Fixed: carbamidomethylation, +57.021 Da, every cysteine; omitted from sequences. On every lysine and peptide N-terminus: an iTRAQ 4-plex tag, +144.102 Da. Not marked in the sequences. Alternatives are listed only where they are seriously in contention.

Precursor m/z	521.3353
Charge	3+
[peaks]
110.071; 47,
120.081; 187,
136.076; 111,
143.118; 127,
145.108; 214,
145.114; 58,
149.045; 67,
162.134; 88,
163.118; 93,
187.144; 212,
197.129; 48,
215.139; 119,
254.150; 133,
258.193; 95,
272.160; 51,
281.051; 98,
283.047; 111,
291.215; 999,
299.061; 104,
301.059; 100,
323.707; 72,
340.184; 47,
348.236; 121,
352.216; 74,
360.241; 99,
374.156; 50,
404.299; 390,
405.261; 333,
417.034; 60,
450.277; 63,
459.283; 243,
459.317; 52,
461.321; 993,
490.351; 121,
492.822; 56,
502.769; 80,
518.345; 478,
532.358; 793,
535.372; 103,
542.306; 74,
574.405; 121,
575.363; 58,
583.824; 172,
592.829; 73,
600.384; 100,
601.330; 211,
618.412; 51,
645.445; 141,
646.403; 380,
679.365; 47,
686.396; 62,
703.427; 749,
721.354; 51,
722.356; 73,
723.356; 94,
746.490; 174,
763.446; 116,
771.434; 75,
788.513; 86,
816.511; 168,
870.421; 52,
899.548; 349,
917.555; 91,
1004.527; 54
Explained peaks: 291.215 is y1 +K | 404.299 is y2 +I | 461.321 is y3 +G | 532.358 is y4 +A | 645.445 is y5 +L | 746.490 is y6 +T | 258.193 is b1 +L | 405.261 is b2 +F | 518.345 is b3 +L | 646.403 is b4 +Q | 703.427 is b5 +G | 816.511 is b6 +I | 917.555 is b7 +T | 686.396 is b5-NH3 | 899.548 is b7-H2O | 490.351 is a3 | 618.412 is a4 | 788.513 is a6 | 187.144 is internal IT-CO | 197.129 is internal IT-H2O | 215.139 is internal IT | 254.150 is internal GIT-H2O | 272.160 is internal GIT | 120.081 is immonium F | 145.108 is intact tag
Putative peptide: LFLQGITLAGIK
Probability: 0.99
PTMs: only the fixed ones | Elemental formula: C69[13C]6H128N16[15N]2O17 | Monoisotopic mass: 1560.9847 Da | Error: -0.4 ppm | Bond coverage: 11 of 11 | Taxon: Mus musculus | Stretches of unproven order: none

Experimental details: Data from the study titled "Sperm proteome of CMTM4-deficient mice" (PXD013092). The origin of the sample is Mus musculus. Sample details: material: sperm; itraq mix: Cmtm4 knockout and wild type. Digestion of the proteins employed trypsin. Acquired on Q Exactive.